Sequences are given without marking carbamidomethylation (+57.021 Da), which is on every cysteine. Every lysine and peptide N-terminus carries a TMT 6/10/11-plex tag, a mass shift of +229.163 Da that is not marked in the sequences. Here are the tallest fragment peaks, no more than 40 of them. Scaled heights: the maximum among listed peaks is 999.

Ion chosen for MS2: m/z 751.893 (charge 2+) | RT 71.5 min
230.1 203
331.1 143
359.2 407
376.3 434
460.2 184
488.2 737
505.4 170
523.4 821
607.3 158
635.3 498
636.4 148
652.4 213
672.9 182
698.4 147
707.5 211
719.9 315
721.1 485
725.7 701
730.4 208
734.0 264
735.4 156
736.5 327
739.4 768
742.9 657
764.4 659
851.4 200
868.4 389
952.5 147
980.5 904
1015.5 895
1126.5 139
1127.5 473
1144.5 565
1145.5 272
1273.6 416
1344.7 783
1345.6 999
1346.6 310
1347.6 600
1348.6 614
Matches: {"EEFESEFK": "99%"}
Modified residues: only the fixed ones | Calculated monoisotopic mass: 1501.7706 Da | Intensity explained: 59% | Cleavages seen: 7 of 7 | Organism: Homo sapiens | Measured neutral mass: 1501.771 Da
Peak annotations: b6 980.5, y6 1015.5, y2 523.4, y4 739.4, b2 488.2, b4 764.4, precursor-H2O++ 742.9, y7 1144.5, b3 635.3, b7 1127.5, y1 376.3, b1 359.2, y5 868.4, y7 isotope 1145.5, y3 652.4, b5 851.4, a2 460.2, y2-H2O 505.4, a3 607.3, b3 isotope 636.4, a6 952.5, a1 331.1, y7-H2O 1126.5

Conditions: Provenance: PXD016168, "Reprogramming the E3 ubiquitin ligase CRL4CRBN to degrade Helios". The material is from Homo sapiens. Sample details: run type: fraction series; strain: Jurkat; material: cells; health: T-cell acute lymphoblastic leukemia cell line; time: 4 hours; tmt channels: vehicle (DMSO) x3, ALV1 1 µM, ALV2 1 µM; fraction: 4. The protease here was trypsin. Mass spectrometer Orbitrap Fusion Lumos, fragmentation CID. Low-resolution MS/MS; allow 0.5 m/z on fragment masses.